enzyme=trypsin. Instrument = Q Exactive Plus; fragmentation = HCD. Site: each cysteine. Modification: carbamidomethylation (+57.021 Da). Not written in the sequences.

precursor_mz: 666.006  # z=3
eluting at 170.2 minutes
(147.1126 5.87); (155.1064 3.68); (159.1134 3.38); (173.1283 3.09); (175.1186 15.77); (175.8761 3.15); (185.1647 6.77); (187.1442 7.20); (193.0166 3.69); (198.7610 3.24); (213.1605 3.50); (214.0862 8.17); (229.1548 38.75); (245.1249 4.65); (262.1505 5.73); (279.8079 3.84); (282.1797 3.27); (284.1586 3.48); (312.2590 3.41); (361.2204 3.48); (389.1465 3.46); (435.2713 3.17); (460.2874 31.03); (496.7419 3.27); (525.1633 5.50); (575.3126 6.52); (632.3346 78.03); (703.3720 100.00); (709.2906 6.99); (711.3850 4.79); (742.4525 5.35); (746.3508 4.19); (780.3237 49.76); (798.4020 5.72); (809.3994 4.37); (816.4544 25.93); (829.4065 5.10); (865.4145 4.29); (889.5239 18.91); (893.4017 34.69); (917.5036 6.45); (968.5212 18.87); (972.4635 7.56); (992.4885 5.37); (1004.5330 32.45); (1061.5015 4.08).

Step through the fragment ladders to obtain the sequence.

The 3+ precursor at m/z 666.006 corresponds to a neutral mass of 1994.996 Da.

Series: y; read from: C-terminus; start: water plus a proton (19.018):
y1 175.1186: +156.1008 = R
y2 262.1505: +87.0319 = S
y3 361.2204: +99.0699 = V
y4 460.2874: +99.0670 = V
y5 575.3126: +115.0252 = D
y6 632.3346: +57.0220 = G
y7 703.3720: +71.0374 = A
y8 816.4544: +113.0824 = L/I
y9 917.5036: +101.0492 = T
y10 1004.5330: +87.0294 = S
Last y ion to MH+: 991.47 = an unresolved gap

b ions read from the N-terminal end; the starting point is a proton (1.007):
b? 525.1633: +524.1560 = an unresolved gap
b? 709.2906: +184.1273 = a gap that could be A + L/I
b? 780.3237: +71.0331 = A
b? 893.4017: +113.0780 = L/I

Between the cleavages of b 893.4017 and y 1004.5330, by the precursor mass: 99.08 = V

These singly charged ions give only part of the sequence: {524.1560}{184.1273}ALVSTLAGDVVSR. Leu and Ile weigh the same, so both are written L.

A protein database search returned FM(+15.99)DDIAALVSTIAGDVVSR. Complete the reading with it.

524.1560 Da is FM(+15.99)DD, whose residues add up to 524.158.
184.1273 Da is IA, whose residues add up to 184.121.
Total: 1994.998 Da calculated, 1994.996 Da from the precursor.

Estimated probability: 0.99
Fragment assignments: y1 = 175.1186, LV-CO internal = 185.1647, LV internal = 213.1605, y2-NH3 = 245.1249, y2 = 262.1505, y3 = 361.2204, y4 = 460.2874, b4 = 525.1633, y5 = 575.3126, y6 = 632.3346, y7 = 703.3720, b6 = 709.2906, b7 = 780.3237, y8 = 816.4544, b8-CH4SO = 829.4065, a8 = 865.4145, b8 = 893.4017, y9 = 917.5036, y10 = 1004.5330, b10-H2O = 1061.5015